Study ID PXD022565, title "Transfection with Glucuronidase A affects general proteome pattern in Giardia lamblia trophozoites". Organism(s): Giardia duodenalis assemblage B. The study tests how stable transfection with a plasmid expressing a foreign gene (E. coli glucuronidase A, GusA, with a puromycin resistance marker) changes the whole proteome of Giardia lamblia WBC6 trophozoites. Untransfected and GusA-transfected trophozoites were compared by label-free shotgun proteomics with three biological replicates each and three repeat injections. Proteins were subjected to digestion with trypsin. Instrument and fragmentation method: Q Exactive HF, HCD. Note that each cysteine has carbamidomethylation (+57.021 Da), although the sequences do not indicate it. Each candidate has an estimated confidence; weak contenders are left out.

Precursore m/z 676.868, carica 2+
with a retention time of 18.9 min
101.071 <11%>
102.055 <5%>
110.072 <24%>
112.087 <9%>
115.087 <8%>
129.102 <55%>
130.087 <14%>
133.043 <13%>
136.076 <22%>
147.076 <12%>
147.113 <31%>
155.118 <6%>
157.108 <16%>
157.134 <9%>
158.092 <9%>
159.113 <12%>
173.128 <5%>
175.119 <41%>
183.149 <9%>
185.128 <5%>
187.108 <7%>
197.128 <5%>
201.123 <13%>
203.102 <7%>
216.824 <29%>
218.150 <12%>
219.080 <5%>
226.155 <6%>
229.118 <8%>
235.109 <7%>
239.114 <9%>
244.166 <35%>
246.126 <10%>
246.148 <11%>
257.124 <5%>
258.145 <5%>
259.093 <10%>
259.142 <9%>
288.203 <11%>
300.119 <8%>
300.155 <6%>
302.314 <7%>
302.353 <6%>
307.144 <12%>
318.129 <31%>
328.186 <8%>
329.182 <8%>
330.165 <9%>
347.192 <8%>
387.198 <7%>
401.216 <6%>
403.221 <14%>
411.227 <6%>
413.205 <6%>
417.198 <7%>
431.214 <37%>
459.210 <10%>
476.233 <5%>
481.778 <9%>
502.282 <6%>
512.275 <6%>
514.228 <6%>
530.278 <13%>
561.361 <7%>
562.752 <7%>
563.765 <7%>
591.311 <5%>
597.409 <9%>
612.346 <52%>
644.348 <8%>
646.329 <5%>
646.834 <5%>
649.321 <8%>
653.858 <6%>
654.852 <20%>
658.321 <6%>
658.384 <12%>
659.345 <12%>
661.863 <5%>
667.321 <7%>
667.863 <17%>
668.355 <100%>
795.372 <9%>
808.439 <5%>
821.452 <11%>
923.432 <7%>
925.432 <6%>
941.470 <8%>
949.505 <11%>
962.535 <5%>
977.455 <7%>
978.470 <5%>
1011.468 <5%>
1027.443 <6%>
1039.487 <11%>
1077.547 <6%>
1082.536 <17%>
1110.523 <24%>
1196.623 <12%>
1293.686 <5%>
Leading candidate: RISSTIYQQTR (99%)
Modified residues: none; Molecular formula: C57H97N19O19; Theoretical neutral mass: 1351.7208 Da; Share of listed intensity explained: 25%; Taxon: Giardia duodenalis; Neutral mass: 1351.721 Da; Order not shown by the fragments: I2-T5, Q9-T10
Marked peaks:
668.36 prec-17^2
175.12 y1
136.08 imm Y
667.86 prec-18^2
157.11 y1-18
530.28 b9-18^2
1196.62 y10
658.38 b6
821.45 b7
101.07 imm Q
949.51 b8
112.09 imm R-17
259.14 y2-17
158.09 y1-17
387.20 y3-17
411.23 b7^2
808.44 y6